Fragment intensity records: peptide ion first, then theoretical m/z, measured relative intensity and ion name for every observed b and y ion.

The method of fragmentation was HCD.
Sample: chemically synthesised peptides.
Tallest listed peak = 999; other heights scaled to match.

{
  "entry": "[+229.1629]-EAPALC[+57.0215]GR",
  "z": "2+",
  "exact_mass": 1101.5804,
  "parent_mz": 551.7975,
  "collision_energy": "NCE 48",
  "mz_values": [175.119,232.140,359.213,392.171,430.250,505.255,527.303,576.292,598.340,673.345,711.424,744.382],
  "intensity_values": [799,230,999,140,829,80,290,70,989,280,120,410],
  "assignment": ["y_1","y_2","b_1","y_3","b_2","y_4","b_3","y_5","b_4","y_6","b_5","y_7"]
}

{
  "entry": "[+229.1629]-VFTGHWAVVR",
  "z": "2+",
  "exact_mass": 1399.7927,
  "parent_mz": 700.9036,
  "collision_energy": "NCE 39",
  "mz_values": [175.119,274.187,329.239,373.256,386.221,444.293,476.307,479.261,514.779,536.788,564.314,577.355,630.372,634.376,767.431,771.435,824.453,925.500,957.514,1028.552,1072.569,1127.620,1226.688],
  "intensity_values": [999,110,839,60,539,170,270,480,839,40,150,170,150,420,110,689,240,250,100,180,609,90,160],
  "assignment": ["y_1","y_2","b_1","y_3","b_5^2","y_4","b_2","b_6^2","b_7^2","y_9^2","b_8^2","b_3","y_5","b_4","y_6","b_5","y_7","y_8","b_6","b_7","y_9","b_8","b_9"]
}

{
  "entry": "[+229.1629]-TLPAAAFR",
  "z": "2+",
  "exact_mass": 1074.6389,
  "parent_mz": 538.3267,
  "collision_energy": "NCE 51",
  "mz_values": [175.119,322.187,331.218,393.224,444.302,464.262,535.299,541.355,612.392,632.352,683.429,745.436,754.466],
  "intensity_values": [799,90,889,60,999,70,60,90,549,170,170,40,20],
  "assignment": ["y_1","y_2","b_1","y_3","b_2","y_4","y_5","b_3","b_4","y_6","b_5","y_7","b_6"]
}

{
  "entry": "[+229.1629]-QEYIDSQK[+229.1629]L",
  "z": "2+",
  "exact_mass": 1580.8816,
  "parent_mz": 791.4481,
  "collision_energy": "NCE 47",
  "mz_values": [358.229,487.271,489.360,617.418,650.335,704.450,763.419,819.477,878.446,932.561,965.478,1093.536],
  "intensity_values": [799,999,190,40,460,150,90,70,240,30,40,20],
  "assignment": ["b_1","b_2","y_2","y_3","b_3","y_4","b_4","y_5","b_5","y_6","b_6","b_7"]
}

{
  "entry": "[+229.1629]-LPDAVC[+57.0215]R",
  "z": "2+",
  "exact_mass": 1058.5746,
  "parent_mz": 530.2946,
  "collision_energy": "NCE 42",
  "mz_values": [175.119,335.150,343.254,359.171,434.218,440.307,505.255,555.334,620.282,626.371,717.335,725.440],
  "intensity_values": [470,90,629,30,50,10,999,559,60,410,599,140],
  "assignment": ["y_1","y_2","b_1","y_6^2","y_3","b_2","y_4","b_3","y_5","b_4","y_6","b_5"]
}

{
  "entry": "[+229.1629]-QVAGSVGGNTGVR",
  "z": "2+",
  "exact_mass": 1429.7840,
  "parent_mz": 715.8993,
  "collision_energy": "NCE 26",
  "mz_values": [175.119,331.209,358.229,457.297,528.334,585.356,660.342,672.388,759.411,771.456,828.478,846.443,885.499,903.464,974.501,999.542,1073.570,1100.590,1157.611],
  "intensity_values": [390,80,999,839,509,150,290,210,120,320,90,140,70,539,949,120,899,130,130],
  "assignment": ["y_1","y_3","b_1","b_2","b_3","b_4","y_7","b_5","y_8","b_6","b_7","y_9","b_8","y_10","y_11","b_9","y_12","b_10","b_11"]
}

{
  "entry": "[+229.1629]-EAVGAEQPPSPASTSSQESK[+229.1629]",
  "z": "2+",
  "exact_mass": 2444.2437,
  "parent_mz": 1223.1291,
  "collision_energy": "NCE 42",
  "mz_values": [359.213,376.276,430.250,463.308,529.318,586.340,592.350,625.825,657.377,720.409,766.394,786.419,807.441,894.473,914.478,995.521,1011.531,1082.553,1153.590,1250.643,1337.675,1434.727,1531.780],
  "intensity_values": [709,230,999,380,529,569,170,30,460,90,90,509,120,120,300,70,10,80,20,140,50,60,80],
  "assignment": ["b_1","y_1","b_2","y_2","b_3","b_4","y_3","y_10^2","b_5","y_4","y_13^2","b_6","y_5","y_6","b_7","y_7","b_8","y_8","y_9","y_10","y_11","y_12","y_13"]
}

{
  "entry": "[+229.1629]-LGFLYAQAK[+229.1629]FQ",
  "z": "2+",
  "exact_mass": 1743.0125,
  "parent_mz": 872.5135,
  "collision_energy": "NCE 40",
  "mz_values": [147.076,343.254,400.276,547.344,651.403,660.428,722.440,725.945,823.492,850.498,894.529,921.536,1022.587,1084.599,1093.624,1197.683],
  "intensity_values": [340,549,729,999,330,599,220,140,480,140,280,190,230,180,170,110],
  "assignment": ["y_1","b_1","b_2","b_3","y_3","b_4","y_4","b_9^2","b_5","y_5","b_6","y_6","b_7","y_7","b_8","y_8"]
}

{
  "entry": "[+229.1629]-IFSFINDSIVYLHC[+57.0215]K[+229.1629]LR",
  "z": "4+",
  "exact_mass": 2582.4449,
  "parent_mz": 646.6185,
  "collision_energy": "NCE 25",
  "mz_values": [175.119,403.249,406.904,439.927,471.779,477.622,490.323,506.632,528.321,544.975,577.355,582.989,609.853,620.684,659.387,715.929,724.423,759.445,816.958,837.507,873.980,930.522,951.550,1066.577,1153.609,1266.693],
  "intensity_values": [20,20,30,60,100,60,40,50,90,30,140,140,420,50,999,380,839,370,370,330,839,30,40,30,110,30],
  "assignment": ["y_1","y_4^2","y_7^3","y_8^3","y_5^2","y_9^3","b_2","y_10^3","y_6^2","y_11^3","b_3","y_12^3","y_7^2","y_13^3","y_8^2","y_9^2","b_4","y_10^2","y_11^2","b_5","y_12^2","y_13^2","b_6","b_7","b_8","b_9"]
}